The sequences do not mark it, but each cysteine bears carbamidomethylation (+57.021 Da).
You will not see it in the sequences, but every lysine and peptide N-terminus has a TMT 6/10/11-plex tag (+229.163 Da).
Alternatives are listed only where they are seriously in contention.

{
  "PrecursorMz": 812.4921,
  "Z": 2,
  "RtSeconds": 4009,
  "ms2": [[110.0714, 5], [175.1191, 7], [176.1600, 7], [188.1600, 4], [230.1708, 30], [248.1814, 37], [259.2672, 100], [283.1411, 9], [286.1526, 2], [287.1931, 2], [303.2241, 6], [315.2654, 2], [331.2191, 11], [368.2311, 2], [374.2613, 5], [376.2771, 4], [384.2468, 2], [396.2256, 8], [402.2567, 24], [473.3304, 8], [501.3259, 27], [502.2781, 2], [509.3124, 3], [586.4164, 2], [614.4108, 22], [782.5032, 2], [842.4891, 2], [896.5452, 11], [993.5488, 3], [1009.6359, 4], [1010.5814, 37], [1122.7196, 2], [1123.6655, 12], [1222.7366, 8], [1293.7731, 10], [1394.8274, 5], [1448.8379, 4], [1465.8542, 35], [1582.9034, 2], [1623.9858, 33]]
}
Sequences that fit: {"TAVLPANLIQAQR": 0.99}
Modified residues: only the fixed ones; Error: +1.6 ppm; Explained intensity: 58%; Bonds covered: 9 of 12; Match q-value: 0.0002; Protein match: 6-phosphogluconate dehydrogenase, NADP(+)-dependent, decarboxylating (gndA, P80859); Protein's organism: Bacillus subtilis; Observed mass: 1622.970 Da; Order not shown by the fragments: P5-A6, Q10-Q12
Fragment ions: 175.1191 y1, 230.1708 cleaved tag, 283.1411 int(PAN), 286.1526 y2-NH3, 303.2241 a1, 331.2191 b1, 374.2613 a2, 384.2468 b2-H2O, 396.2256 int(LPAN), 402.2567 b2, 473.3304 a3, 501.3259 b3, 502.2781 y4, 509.3124 int(PANLI), 586.4164 a4, 614.4108 b4, 782.5032 b6, 842.4891 y7, 896.5452 b7, 993.5488 y9-NH3, 1009.6359 b8, 1010.5814 y9, 1122.7196 b9, 1123.6655 y10, 1222.7366 y11, 1293.7731 y12, 1623.9858 precursor

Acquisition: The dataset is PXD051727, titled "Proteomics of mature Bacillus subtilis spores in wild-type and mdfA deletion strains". Sample species: Bacillus subtilis PY79. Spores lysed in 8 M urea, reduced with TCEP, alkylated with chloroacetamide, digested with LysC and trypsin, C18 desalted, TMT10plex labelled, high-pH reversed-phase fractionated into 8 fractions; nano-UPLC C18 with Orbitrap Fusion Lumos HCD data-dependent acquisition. The proteins underwent trypsin digestion.